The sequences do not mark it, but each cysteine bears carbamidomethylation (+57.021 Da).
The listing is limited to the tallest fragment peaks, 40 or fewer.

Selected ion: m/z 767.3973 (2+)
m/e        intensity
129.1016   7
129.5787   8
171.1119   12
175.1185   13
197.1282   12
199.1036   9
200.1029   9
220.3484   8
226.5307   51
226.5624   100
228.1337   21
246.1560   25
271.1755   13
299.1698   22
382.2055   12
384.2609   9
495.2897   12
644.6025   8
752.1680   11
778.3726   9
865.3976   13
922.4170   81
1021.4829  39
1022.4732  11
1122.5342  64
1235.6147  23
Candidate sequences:
- VAGALTVGSTTNTDAR (secure, 99%)
Mods: none
Explained intensity: 59%
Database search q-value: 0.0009
Neutral mass: 1532.780 Da
Ions assigned: 171.1119: b2, 175.1185: y1, 200.1029: internal AGA, 228.1337: b3, 246.1560: y2, 271.1755: a4, 299.1698: b4, 495.2897: b6-H2O, 778.3726: y7, 865.3976: y8, 922.4170: y9, 1021.4829: y10, 1122.5342: y11, 1235.6147: y12

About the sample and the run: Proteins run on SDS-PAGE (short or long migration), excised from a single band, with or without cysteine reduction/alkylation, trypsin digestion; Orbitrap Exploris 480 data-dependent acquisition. Sample details: material: tomb wall material. Peptides were produced with trypsin as the protease. Fragmentation by HCD; spectra measured on Orbitrap Exploris 480.